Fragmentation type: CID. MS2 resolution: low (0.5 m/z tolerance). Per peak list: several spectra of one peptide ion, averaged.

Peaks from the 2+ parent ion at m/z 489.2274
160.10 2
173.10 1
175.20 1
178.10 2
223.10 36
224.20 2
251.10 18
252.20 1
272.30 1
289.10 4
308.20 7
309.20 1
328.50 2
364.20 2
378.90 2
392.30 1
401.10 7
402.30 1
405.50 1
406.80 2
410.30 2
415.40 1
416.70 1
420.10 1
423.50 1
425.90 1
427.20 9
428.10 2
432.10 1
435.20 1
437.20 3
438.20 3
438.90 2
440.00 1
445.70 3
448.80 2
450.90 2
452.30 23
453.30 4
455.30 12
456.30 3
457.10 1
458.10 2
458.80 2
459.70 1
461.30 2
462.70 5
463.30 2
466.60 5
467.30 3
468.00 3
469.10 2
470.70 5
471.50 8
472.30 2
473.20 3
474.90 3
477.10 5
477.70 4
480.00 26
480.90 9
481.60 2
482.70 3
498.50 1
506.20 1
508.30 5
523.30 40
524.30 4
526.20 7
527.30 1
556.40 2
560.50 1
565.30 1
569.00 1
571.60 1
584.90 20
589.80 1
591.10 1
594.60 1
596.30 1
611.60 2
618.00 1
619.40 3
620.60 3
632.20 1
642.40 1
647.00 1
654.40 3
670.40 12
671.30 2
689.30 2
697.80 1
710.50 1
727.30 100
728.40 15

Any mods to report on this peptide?
No reportable modification.

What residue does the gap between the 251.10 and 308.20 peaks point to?
The gap amounts to 57.10; the matching residue is glycine (G) at residue mass 57.02.

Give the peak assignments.
ion	m/z
a(2)	223.10
b(2)	251.10
y(2)	289.10
b(3)	308.20
a(4)	427.20
b(4)-H2O	437.20
y(7)++	445.70
y(3)	452.30
y(3) isotope	453.30
b(4)	455.30
b(4) isotope	456.30
b(5)-H2O	508.30
y(4)	523.30
y(4) isotope	524.30
b(5)	526.20
b(5) isotope	527.30
y(5)	670.40
y(6)	727.30
y(6) isotope	728.40

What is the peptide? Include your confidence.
{"SYGFAYNR": "99%"}

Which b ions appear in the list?
b2, b3, b4 and b5.

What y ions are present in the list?
y2, y3, y4, y5, y6 and y7.

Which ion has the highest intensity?
m/z 727.30 is labelled y(6), which refers to the last 6 residues (GFAYNR), charge 1+.